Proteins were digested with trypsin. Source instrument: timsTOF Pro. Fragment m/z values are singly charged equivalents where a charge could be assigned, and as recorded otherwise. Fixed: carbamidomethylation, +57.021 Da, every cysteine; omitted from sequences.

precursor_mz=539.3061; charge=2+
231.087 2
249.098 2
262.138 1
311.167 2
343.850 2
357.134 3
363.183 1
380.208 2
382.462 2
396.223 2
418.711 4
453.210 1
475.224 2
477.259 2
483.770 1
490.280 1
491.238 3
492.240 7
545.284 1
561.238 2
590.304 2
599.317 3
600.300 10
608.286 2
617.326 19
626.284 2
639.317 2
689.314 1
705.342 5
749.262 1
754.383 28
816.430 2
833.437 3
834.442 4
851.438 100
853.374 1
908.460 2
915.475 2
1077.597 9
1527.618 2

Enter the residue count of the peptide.
9 residues long.

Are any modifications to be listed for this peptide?
Modifications to report: none.

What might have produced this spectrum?
1. ILPHQQVDK [99%]

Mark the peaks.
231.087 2 ?
249.098 2 ?
262.138 1 y2
311.167 2 ?
343.850 2 ?
357.134 3 ?
363.183 1 ?
380.208 2 ?
382.462 2 ?
396.223 2 ?
418.711 4 ?
453.210 1 ?
475.224 2 ?
477.259 2 ?
483.770 1 ?
490.280 1 ?
491.238 3 int. PHQQ
492.240 7 ?
545.284 1 ?
561.238 2 ?
590.304 2 int. PHQQV
599.317 3 y5-H2O
600.300 10 y5-NH3
608.286 2 ?
617.326 19 y5
626.284 2 ?
639.317 2 ?
689.314 1 ?
705.342 5 ?
749.262 1 ?
754.383 28 y6
816.430 2 ?
833.437 3 y7-H2O
834.442 4 ?
851.438 100 y7
853.374 1 ?
908.460 2 ?
915.475 2 ?
1077.597 9 ?
1527.618 2 ?

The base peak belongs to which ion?
The ion y7 gives the peak at m/z 851.438; it corresponds to the last 7 residues (PHQQVDK), charge 1+.

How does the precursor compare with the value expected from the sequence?
The expected m/z is 539.3062, making the error -0.2 ppm.

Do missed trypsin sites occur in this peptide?
Missed cleavages: none.

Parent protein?
Malignant T-cell-amplified sequence 1 (MCTS1, Q9ULC4), residues 91 to 99; it is shared, with other genes numbering 1.